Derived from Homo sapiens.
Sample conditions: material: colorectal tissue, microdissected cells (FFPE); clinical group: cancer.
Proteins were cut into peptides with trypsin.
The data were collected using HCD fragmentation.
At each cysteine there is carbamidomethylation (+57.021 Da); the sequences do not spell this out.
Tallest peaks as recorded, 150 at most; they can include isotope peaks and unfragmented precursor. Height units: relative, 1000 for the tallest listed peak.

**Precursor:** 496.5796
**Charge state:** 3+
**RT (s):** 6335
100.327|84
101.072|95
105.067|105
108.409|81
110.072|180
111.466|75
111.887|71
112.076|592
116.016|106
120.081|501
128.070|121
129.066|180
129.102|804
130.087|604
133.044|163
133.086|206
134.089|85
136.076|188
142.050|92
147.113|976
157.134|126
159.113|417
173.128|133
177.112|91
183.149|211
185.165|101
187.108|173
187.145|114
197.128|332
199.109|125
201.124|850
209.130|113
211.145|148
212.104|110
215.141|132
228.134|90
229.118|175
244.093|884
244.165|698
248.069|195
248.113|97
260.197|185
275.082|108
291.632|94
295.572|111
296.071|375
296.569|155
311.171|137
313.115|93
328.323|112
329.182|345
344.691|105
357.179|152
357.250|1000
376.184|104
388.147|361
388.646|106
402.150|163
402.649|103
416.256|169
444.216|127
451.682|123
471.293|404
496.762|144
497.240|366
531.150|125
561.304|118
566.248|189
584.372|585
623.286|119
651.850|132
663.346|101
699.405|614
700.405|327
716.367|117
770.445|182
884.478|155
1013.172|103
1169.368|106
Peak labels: a2 101.072; b2 129.066; y1-H2O 129.102; y1-NH3 130.087; C(cam) immonium 133.044; y1 147.113; b3 244.093; y2 260.197; a4 329.182; b4 357.179; y3 357.250; y4 471.293; y5 584.372; y6 699.405; y6 M+1 700.405; y7 770.445; y8 884.478
Peptide call: AGDISCNADINPLK (0.99)
Modifications: only the fixed ones
Elemental formula: C61H102N18O23S
Calculated monoisotopic mass: 1486.7086 Da
Intensity explained: 41%
Source protein: Integrin alpha-2 (ITGA2, P17301)
Residues: 1014-1027
Species: Homo sapiens
Measured neutral mass: 1486.717 Da